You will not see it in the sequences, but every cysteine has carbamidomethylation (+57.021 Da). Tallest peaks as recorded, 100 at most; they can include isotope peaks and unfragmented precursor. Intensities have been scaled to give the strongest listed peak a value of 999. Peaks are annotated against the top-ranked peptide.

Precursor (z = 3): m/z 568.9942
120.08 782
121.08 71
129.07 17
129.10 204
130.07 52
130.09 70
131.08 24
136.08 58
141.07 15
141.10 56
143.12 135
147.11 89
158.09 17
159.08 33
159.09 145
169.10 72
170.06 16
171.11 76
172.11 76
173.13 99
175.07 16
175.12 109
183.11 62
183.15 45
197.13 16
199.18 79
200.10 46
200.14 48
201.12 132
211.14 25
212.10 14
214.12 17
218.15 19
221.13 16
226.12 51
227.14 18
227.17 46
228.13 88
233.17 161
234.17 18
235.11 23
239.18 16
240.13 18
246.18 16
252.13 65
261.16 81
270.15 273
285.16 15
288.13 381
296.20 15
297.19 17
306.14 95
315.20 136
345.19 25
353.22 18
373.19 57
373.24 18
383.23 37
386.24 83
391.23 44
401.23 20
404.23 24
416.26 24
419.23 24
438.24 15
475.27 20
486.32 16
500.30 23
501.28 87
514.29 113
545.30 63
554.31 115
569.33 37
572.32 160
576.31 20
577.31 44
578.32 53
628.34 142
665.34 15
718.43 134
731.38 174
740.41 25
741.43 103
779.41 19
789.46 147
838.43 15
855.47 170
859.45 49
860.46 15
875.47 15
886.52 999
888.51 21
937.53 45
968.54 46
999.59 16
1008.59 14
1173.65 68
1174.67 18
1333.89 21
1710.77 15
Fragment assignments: 120.08 is F immonium | 121.08 is F immonium iso1 | 129.07 is internal AG | 129.10 is y1-H2O | 130.09 is y1-NH3 | 131.08 is a2 | 141.07 is b2-H2O | 141.10 is internal PA-CO | 147.11 is y1 | 159.08 is b2 | 169.10 is internal PA | 175.07 is internal SS | 183.15 is internal LP-CO | 199.18 is internal LL-CO | 200.14 is y2-H2O | 201.12 is y2-NH3 | 211.14 is internal LP | 218.15 is y2 | 226.12 is internal PAG | 227.17 is internal LL | 233.17 is internal FL-CO | 234.17 is internal FL-CO iso1 | 240.13 is internal APA | 261.16 is internal FL | 288.13 is b3-H2O | 297.19 is y3-H2O | 306.14 is b3 | 315.20 is y3 | 373.19 is internal PAGF | 386.24 is y4 | 391.23 is a4 | 404.23 is internal AGFK | 419.23 is b4 | 500.30 is y10(2+) | 501.28 is internal PAGFK | 514.29 is b5-H2O | 572.32 is internal PAGFKA | 718.43 is y7 | 789.46 is y8 | 886.52 is y9 | 999.59 is y10 | 1173.65 is y12 | 1174.67 is y12 iso1
Best candidate: GTFLLSSLPAGFKAPAK
Probability: 99%
Theoretical neutral mass: 1703.9610 Da | Cleavages seen: 12 of 16 | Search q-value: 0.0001 | Source protein: DUF431 domain-containing protein (BJF96_g7120, A0A2J8EJ39) | Taxon: Verticillium dahliae | Measured neutral mass: 1703.961 Da

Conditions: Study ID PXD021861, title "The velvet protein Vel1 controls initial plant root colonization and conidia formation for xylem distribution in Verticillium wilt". Sample organism: Verticillium dahliae JR2. The sample: strain: JR2; material: mycelium; medium: potato dextrose medium; time: 72 h growth; extract: GFP-Trap affinity pull-down. The digestion used trypsin. Mass spectrometer used: Q Exactive HF. Multiply charged fragments may be listed at their singly charged m/z, since the data were charge-deconvoluted.